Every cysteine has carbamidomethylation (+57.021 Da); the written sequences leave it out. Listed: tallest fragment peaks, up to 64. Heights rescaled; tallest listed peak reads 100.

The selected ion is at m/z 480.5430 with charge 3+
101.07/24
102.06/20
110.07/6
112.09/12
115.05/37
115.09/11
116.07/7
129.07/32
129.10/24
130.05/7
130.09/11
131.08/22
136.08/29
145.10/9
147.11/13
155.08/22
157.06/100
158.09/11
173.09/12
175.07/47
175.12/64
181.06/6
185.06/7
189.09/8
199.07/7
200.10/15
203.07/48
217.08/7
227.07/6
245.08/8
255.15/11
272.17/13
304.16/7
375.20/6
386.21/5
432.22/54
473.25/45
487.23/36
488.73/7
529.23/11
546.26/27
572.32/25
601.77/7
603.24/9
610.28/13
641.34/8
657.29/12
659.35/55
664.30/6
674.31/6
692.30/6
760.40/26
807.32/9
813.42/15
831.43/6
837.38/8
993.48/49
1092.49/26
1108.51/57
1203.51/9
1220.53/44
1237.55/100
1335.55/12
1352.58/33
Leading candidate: SDEDRYQNGAER
Probability: 99%
Modified residues: none | Monoisotopic mass: 1438.6073 Da | Precursor mass error: -0.1 ppm | Bond coverage: 11 of 11 | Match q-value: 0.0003 | Organism: Homo sapiens
Peak assignments: 101.07 is Q immonium, 102.06 is E immonium, 112.09 is R-NH3 immonium, 129.07 is internal-GA, 136.08 is Y immonium, 158.09 is y1-NH3, 175.07 is a2, 175.12 is y1, 185.06 is b2-H2O, 203.07 is b2, 217.08 is internal-DE-CO, 227.07 is internal-DE-H2O, 245.08 is internal-DE, 304.16 is y2, 375.20 is y3, 432.22 is y4, 488.73 is y8-NH3(2+), 529.23 is y5-NH3, 546.26 is y5, 603.24 is b5, 610.28 is y10-H2O(2+), 657.29 is y6-NH3, 674.31 is y6, 837.38 is y7, 993.48 is y8, 1108.51 is y9, 1220.53 is y10-NH3, 1237.55 is y10, 1335.55 is y11-NH3, 1352.58 is y11

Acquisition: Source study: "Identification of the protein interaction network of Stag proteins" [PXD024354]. The sample was prepared from Homo sapiens. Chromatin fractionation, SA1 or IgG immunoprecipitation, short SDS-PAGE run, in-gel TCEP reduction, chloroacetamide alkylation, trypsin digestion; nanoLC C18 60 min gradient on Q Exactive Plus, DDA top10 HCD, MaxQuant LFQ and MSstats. Experimental condition: strain: HCT116 RAD21-mAID-mClover OsTIR1; material: chromatin-bound protein immunoprecipitate. Protease: trypsin. Fragments with a clear isotope pattern were recalculated as singly charged ions.